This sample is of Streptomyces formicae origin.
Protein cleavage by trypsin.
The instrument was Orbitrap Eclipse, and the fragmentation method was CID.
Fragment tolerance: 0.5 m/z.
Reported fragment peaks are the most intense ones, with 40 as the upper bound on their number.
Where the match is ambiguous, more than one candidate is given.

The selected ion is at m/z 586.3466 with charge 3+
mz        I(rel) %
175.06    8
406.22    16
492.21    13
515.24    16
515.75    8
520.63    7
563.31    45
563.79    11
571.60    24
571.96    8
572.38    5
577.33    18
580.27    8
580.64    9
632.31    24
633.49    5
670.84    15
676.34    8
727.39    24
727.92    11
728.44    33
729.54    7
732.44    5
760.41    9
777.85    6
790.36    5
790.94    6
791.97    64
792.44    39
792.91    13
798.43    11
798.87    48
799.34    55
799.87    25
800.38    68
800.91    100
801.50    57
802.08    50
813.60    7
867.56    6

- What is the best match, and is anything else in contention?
  [+304.2071]-TPEQLRPITIER
Est. probability: 0.99
Alternative assignments: none

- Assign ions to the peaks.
  b11 2+ at 791.97, y9 2+ at 563.31, y6 at 728.44, b3 at 632.31, b10 2+ at 727.39, b6 2+ at 515.24, b1 at 406.22, b9 2+ at 670.84, b4 at 760.41, parent-H2O 3+ at 580.64, y1 at 175.06, y11 2+ at 676.34, y6 isotope at 729.54, y7-NH3 at 867.56, b3 isotope at 633.49, a4 at 732.44

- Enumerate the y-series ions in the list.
  y1, y6, y9 and y11.

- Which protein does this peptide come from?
  Ribonuclease PH (rph, A0A291Q8N0), residues 11 to 22.

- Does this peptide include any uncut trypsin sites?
  Zero missed sites.

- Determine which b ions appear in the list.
  b1, b3, b4, b6, b9, b10 and b11.